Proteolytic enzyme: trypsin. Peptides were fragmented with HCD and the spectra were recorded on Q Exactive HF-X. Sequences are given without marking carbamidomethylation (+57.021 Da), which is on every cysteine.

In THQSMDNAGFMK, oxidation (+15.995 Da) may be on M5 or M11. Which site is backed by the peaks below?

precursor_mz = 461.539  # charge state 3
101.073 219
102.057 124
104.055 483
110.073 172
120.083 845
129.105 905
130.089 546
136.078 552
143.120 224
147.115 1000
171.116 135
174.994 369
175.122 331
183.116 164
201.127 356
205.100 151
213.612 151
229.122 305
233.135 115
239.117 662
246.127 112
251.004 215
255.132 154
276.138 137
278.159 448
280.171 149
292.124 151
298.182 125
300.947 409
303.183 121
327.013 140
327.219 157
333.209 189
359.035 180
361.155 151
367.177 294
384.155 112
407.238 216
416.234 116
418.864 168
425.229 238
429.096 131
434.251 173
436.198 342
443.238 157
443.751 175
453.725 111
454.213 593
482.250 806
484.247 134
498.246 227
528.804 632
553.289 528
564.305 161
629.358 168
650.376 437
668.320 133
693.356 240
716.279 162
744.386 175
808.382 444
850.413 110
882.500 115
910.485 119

The site that agrees with y2 at 278.159, y4 at 482.250 and y5 at 553.289 is M5 and not M11. It sits on M5: THQSM(+15.99)DNAGFMK.

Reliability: 99%
Identified fragments:
y1	147.115
y1-H2O	129.105
Imm-F	120.083
y4	482.250
b2	239.117
b4	454.213
y1-NH3	130.089
y5	553.289
Imm-M	104.055
y2	278.159
b4-H2O	436.198
b3	367.177
y3	425.229
Imm-Q	101.073
Imm-H	110.073
b6	716.279
b5-H2O 2+	292.124
int(AGF)	276.138